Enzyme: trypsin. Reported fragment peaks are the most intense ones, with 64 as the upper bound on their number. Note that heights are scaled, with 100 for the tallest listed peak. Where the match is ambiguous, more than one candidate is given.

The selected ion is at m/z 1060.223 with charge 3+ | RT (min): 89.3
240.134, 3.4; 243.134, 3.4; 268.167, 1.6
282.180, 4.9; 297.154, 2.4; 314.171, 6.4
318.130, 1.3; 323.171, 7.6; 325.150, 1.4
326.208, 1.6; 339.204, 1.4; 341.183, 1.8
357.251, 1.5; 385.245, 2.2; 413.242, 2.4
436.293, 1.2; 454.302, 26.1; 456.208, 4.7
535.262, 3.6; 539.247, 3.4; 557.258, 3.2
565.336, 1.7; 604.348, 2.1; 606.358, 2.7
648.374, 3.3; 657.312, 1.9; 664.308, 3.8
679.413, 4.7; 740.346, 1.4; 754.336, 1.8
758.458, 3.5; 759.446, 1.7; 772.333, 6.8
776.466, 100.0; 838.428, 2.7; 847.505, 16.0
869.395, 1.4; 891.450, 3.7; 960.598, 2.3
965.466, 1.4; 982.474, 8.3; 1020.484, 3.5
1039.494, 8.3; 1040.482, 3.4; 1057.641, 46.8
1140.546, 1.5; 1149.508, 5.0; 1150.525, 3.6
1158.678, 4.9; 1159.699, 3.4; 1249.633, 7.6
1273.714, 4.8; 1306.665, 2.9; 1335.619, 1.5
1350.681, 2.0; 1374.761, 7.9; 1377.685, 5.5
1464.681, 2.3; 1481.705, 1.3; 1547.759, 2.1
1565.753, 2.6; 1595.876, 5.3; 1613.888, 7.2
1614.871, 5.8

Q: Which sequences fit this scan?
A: LEAVEDDPLGPLGASTPAATDTPLAPPQPPLK
Conf.: 99%

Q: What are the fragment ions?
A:
- 357.251: y3 +PLK
- 454.302: y4 +P
- 679.413: y6 +PQ
- 776.466: y7 +P
- 847.505: y8 +A
- 960.598: y9 +L
- 1057.641: y10 +P
- 1158.678: y11 +T
- 1273.714: y12 +D
- 1374.761: y13 +T
- 1613.888: y16 +PAA
- 243.134: b2 +LE
- 314.171: b3 +A
- 413.242: b4 +V
- 657.312: b6 +ED
- 772.333: b7 +D
- 869.395: b8 +P
- 982.474: b9 +L
- 1039.494: b10 +G
- 1249.633: b12 +PL
- 1306.665: b13 +G
- 1377.685: b14 +A
- 1565.753: b16 +ST
- 436.293: y4-H2O
- 565.336: y5-NH3
- 759.446: y7-NH3
- 1595.876: y16-H2O
- 1547.759: b16-H2O
- 385.245: a4
- 240.134: internal PAA
- 268.167: internal PLG
- 282.180: internal PLA
- 318.130: internal TDT
- 323.171: internal PPQ
- 339.204: internal PLGA
- 341.183: internal TPAA
- 456.208: internal PAATD
- 557.258: internal PAATDT
- 604.348: internal PLAPPQ
Probably co-isolated: ANGVPLFSSHM(+15.99)IDLSEESVEENIETC(+57.02)VR, 3+, precursor 1060.16. Ions: y4 535.262, y5 664.308, y8 1020.484, y11 1335.619